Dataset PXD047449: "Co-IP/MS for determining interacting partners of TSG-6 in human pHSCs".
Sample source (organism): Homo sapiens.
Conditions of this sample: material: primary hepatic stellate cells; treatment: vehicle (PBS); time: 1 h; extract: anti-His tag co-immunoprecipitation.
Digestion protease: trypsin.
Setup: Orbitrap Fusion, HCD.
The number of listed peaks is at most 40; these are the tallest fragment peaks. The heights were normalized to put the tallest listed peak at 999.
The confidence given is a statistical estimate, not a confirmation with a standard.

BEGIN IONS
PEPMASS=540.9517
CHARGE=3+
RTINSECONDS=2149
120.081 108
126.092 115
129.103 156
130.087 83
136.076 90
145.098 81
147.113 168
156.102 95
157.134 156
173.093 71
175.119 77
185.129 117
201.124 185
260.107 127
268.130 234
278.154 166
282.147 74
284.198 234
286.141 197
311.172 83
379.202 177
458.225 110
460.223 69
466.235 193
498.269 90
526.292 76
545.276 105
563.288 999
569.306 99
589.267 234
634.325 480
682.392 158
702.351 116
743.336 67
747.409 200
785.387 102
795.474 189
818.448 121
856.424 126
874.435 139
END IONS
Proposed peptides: {"MQK[Lactyl]EITALAPSTMK": "75%"}
Precursor neutral mass: 1619.833 Da
Peak assignments: 563.288 y5, 634.325 y6, 268.130 internal PST-18, 589.267 b4, 747.409 y7, 286.141 internal PST, 466.235 y4, 379.202 y3, 147.113 y1, 278.154 y2, 129.103 y1-18, 157.134 internal AL-28, 874.435 b7, 260.107 b2, 856.424 b7-18, 818.448 y8, 185.129 internal AL, 702.351 b5, 458.225 internal QK[Lactyl]E, 545.276 y5-18, 785.387 b6-18, 569.306 b10-18^2, 130.087 y1-17, 145.098 internal TA-28, 282.147 y5^2, 173.093 internal TA, 460.223 b3